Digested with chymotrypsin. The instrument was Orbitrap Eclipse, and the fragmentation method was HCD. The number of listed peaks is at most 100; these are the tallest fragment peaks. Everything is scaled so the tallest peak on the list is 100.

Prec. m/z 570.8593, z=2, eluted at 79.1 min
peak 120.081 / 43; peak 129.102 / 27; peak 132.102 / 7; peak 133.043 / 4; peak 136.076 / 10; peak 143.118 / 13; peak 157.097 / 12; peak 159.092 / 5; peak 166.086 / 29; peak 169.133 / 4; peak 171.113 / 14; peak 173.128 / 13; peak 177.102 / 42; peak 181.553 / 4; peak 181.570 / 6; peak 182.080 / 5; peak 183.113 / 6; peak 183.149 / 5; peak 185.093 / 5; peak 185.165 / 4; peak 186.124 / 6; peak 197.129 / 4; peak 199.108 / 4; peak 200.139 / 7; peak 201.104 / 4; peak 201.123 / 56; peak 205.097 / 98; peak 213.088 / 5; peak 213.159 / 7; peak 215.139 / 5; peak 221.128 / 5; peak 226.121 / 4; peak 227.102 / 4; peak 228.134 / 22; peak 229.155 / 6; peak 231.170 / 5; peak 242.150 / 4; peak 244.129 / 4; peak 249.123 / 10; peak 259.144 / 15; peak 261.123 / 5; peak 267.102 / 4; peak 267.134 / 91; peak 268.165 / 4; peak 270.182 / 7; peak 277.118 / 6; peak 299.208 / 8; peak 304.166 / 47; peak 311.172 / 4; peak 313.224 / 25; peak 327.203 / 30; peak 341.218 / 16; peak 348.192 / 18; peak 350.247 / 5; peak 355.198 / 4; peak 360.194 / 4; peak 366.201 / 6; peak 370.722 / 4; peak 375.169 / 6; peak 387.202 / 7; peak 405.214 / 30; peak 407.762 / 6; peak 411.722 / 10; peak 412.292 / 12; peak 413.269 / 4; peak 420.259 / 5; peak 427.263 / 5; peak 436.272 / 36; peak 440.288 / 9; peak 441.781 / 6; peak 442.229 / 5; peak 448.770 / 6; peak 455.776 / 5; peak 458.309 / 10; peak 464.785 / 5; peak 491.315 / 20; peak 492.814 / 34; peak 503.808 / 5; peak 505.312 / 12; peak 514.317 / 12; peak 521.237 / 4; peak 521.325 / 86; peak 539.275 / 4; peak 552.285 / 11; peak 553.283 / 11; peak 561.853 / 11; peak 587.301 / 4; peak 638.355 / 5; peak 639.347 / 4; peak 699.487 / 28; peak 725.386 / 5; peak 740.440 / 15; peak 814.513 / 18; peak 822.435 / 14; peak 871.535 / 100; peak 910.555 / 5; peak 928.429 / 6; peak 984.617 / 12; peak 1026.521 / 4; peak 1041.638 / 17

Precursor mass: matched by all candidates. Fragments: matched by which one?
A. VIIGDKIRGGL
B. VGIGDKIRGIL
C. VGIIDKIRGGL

Option B.

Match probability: 0.99
Fragment matches:
* 129.102 = a2
* 132.102 = y1
* 157.097 = b2
* 228.134 = GIG internal
* 270.182 = b3
* 299.208 = a4
* 327.203 = b4
* 350.247 = y6 2+
* 407.762 = y7 2+
* 420.259 = b8 2+
* 427.263 = y8-H2O 2+
* 436.272 = y8 2+
* 442.229 = b5
* 448.770 = b9 2+
* 458.309 = y4
* 492.814 = y9 2+
* 505.312 = b10 2+
* 521.325 = y10 2+
* 561.853 = prec-H2O 2+
* 699.487 = y6
* 814.513 = y7
* 871.535 = y8
* 984.617 = y9
* 1041.638 = y10